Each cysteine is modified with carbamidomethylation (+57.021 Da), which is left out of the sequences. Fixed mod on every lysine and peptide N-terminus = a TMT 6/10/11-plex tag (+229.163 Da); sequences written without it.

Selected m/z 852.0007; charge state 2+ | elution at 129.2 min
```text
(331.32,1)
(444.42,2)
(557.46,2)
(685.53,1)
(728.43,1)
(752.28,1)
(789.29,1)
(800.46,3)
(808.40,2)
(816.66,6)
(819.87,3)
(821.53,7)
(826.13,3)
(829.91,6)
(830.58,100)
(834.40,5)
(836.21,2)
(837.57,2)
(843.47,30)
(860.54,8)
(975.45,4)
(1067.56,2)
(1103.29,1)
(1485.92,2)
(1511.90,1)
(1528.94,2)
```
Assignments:
- 860.54: y6
Leading candidate: VQEAWATLQAK
Posterior probability: 0.60
Not ruled out: MAARPLSRM[Oxidation]LRR (0.05); other (0.35)
More than one sequence is compatible with the scan.
Observed mass: 1701.987 Da

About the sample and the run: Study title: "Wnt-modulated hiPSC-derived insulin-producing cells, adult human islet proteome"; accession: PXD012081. Species: Homo sapiens. Conditions of this sample: run type: fraction series; material: hiPSC-derived pancreatic endocrine cells and adult pancreatic islets (mixed in TMT pool); extract: basic pH reversed-phase peptide fraction. The proteins underwent trypsin digestion. How were the spectra acquired? On Orbitrap Fusion, using CID. Expect fragment mass errors of up to 0.5 m/z.